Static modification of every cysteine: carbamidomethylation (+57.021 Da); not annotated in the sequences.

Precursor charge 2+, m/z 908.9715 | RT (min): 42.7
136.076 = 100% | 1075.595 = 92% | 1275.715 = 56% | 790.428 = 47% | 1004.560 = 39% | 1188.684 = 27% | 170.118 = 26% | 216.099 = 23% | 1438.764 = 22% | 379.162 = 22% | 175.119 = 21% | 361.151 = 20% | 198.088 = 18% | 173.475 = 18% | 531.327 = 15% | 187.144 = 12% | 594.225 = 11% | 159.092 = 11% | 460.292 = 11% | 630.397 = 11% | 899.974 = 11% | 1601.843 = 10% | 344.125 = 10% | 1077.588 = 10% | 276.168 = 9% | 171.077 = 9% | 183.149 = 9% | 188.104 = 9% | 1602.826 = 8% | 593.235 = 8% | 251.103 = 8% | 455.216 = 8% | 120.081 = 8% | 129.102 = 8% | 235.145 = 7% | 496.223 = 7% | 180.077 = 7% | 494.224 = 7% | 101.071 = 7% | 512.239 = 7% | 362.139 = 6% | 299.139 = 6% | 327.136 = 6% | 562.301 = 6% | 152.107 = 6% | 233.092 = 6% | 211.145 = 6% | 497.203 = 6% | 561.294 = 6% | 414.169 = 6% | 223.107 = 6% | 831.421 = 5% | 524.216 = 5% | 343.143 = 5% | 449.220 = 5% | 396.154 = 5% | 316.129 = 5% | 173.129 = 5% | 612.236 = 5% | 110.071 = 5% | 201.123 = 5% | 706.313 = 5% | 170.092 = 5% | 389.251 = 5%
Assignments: 101.07 is a1 | 136.08 is imm(Y) | 173.13 is int. SI-28 | 175.12 is y1 | 188.10 is a2 | 198.09 is b2-18 | 201.12 is int. SI | 216.10 is b2 | 223.11 is int. SY-28 | 233.09 is int. SY-18 | 251.10 is int. SY | 276.17 is y2 | 299.14 is int. YY-28 | 327.14 is int. YY | 361.15 is b3-18 | 362.14 is b3-17 | 379.16 is b3 | 389.25 is y3 | 396.15 is int. SYY-18 | 414.17 is int. SYY | 460.29 is y4 | 524.22 is b4-18 | 531.33 is y5 | 612.24 is b5-17 | 630.40 is y6 | 790.43 is y7 | 899.97 is precursor-18^2+ | 1004.56 is y8 | 1075.60 is y9 | 1188.68 is y10 | 1275.72 is y11 | 1601.84 is y13
Leading candidate: QSYYSIAK(+86.04)CVAALTR
Probability correct: 90%
Modified residues: hydroxyisobutyrylation on K8
Share of listed intensity explained: 69%
Bond coverage: 13 of 14
From protein: Cullin-associated NEDD8-dissociated protein 1 (Cand1, Q6ZQ38)
Observed mass: 1815.928 Da

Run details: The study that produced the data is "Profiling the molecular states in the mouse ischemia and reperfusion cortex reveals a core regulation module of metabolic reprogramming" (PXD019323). Sampled organism(s): Mus musculus. Protease for the digest: trypsin. The fragmentation method was HCD, and the measurements were made on Q Exactive Plus.